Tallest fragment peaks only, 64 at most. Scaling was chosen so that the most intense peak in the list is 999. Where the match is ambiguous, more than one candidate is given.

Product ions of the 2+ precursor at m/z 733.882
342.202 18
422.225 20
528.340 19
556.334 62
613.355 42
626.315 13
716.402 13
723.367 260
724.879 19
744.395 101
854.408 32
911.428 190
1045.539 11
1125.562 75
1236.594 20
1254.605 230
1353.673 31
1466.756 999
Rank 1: IVEK(+86.04)GMPGFSTSK (0.90)
Modified residues: hydroxyisobutyrylation on K4
Molecular formula: C65H107N15O21S
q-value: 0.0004
Protein: Isovaleryl-CoA dehydrogenase, mitochondrial (Ivd, Q9JHI5)
Measured neutral mass: 1465.749 Da
Peptide ends: one end was not made by the enzyme
Stretches of unproven order: G8-F9, S10-K13
Fragment ions: 342.202 b3 | 422.225 y4 | 528.340 a4 | 556.334 b4 | 613.355 b5 | 626.315 y6 | 716.402 a6 | 723.367 y7 | 724.879 p-H2O(2+) | 744.395 b6 | 854.408 y8 | 911.428 y9 | 1045.539 b9 | 1125.562 y10 | 1236.594 y11-H2O | 1254.605 y11 | 1353.673 y12 | 1466.756 p

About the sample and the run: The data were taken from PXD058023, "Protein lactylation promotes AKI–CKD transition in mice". Sample organism: Mus musculus. The study asks whether protein lactylation drives the transition from acute kidney injury to chronic kidney disease in mice. Severe and moderate ischemic AKI models (35 or 25 min bilateral renal ischemia) were compared, and the lactylome of kidney tissue was profiled over time after injury. The sample: material: kidney. Protein cleavage by trypsin. Spectrometer: timsTOF Pro. The peak lists were processed by MaxQuant, which moves fragments of known charge to their 1+ m/z.